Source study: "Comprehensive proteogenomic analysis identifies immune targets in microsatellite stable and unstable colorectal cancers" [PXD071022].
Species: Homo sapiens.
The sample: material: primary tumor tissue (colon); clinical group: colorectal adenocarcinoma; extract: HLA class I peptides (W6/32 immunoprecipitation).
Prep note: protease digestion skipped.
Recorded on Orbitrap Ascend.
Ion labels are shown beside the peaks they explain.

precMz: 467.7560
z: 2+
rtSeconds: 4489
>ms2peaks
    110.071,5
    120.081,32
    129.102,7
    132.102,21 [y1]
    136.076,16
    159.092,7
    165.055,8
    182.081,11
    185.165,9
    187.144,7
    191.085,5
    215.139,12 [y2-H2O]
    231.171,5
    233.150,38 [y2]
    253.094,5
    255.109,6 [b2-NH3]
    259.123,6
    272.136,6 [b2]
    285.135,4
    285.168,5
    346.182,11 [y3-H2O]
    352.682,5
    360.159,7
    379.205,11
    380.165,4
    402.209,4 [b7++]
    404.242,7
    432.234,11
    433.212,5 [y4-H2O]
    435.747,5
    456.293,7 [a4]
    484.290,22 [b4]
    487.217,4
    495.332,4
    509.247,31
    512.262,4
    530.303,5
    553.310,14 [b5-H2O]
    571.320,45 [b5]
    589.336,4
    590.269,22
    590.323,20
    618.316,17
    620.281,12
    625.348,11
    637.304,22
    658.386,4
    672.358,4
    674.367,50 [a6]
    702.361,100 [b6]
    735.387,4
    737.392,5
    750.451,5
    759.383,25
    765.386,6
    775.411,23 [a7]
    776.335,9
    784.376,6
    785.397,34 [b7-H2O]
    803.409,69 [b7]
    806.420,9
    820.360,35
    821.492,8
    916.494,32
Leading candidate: DRIVSMTL - 98%
Modifications: none
Matched intensity: 49%
Neutral mass: 933.497 Da